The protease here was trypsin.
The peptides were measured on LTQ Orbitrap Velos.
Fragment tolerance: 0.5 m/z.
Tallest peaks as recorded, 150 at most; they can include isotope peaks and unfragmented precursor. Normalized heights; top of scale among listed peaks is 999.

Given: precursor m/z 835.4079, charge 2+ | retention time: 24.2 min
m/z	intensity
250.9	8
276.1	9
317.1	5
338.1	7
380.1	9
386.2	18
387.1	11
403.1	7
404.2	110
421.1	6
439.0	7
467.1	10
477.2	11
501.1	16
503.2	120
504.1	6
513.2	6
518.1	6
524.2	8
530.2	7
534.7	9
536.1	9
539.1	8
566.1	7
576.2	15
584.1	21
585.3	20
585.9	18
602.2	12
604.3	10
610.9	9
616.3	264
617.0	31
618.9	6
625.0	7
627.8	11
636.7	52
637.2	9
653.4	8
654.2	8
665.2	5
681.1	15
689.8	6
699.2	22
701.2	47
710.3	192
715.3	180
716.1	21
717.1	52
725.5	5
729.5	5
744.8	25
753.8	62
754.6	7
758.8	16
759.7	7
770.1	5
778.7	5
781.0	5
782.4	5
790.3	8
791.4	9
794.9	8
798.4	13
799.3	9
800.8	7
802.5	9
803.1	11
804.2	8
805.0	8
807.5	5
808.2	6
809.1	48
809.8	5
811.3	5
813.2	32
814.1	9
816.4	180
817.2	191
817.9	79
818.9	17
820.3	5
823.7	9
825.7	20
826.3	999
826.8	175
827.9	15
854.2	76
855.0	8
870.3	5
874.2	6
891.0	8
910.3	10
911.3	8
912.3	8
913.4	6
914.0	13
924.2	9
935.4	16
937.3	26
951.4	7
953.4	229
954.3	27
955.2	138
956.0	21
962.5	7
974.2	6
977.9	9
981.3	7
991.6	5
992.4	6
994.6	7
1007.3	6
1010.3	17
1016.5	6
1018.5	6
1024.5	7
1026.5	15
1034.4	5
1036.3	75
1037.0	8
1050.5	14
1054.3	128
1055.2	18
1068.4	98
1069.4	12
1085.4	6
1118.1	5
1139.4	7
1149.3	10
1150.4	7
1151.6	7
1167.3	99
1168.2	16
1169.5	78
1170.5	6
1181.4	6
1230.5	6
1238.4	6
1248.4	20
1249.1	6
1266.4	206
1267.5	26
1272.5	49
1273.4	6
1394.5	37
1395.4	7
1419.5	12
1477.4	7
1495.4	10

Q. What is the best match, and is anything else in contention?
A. YSFCTDHTVLVQTR
Confidence: confident

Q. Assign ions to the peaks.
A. 404.2 y3, 503.2 y4, 504.1 y4 iso1, 584.1 b5-H2O, 616.3 y5, 636.7 y11²⁺, 699.2 b6-H2O, 701.2 y12-H2O²⁺, 710.3 y12²⁺, 715.3 y6, 717.1 b6, 744.8 y13-H2O²⁺, 753.8 y13²⁺, 816.4 y7, 826.3 p-H2O²⁺, 854.2 b7, 855.0 b7 iso1, 937.3 b8-H2O, 953.4 y8, 954.3 y8 iso1, 955.2 b8, 1036.3 b9-H2O, 1054.3 b9, 1055.2 b9 iso1, 1068.4 y9, 1069.4 y9 iso1, 1167.3 b10, 1168.2 b10 iso1, 1169.5 y10, 1170.5 y10 iso1, 1266.4 b11, 1267.5 b11 iso1, 1272.5 y11, 1273.4 y11 iso1, 1394.5 b12, 1395.4 b12 iso1